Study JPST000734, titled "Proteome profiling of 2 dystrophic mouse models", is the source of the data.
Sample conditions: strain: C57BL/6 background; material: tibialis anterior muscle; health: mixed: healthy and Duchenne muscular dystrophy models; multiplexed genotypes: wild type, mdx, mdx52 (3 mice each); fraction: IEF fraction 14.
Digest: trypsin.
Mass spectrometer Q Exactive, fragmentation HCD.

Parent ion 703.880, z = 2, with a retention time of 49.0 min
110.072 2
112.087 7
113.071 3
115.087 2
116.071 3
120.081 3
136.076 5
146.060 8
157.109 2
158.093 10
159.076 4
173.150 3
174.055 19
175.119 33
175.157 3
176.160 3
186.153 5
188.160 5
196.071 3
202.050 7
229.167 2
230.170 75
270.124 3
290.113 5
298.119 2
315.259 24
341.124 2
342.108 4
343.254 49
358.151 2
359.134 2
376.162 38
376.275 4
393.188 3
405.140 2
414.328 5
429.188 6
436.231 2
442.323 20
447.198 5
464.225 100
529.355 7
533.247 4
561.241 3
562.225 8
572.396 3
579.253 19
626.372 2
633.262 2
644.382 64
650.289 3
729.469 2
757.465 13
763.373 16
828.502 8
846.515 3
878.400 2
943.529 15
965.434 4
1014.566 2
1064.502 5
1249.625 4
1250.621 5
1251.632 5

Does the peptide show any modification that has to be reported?
Yes. To be listed: a TMT 6/10/11-plex tag on the N-terminus and oxidation on M9.

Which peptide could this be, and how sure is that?
[TMT6plex]-LVSQIEDAM[Oxidation]R
Confidence: 99%

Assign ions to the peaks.
230.17 → whole tag
343.25 → b1+
376.16 → y3-NH3+
175.12 → y1+
315.26 → a1+
442.32 → b2+
158.09 → y1-NH3+
112.09 → immonium R-NH3
529.36 → b3+
414.33 → a2+
1064.50 → y9+
965.43 → y8+
393.19 → y3+
157.11 → y1-H2O+
878.40 → y7+
1014.57 → b7+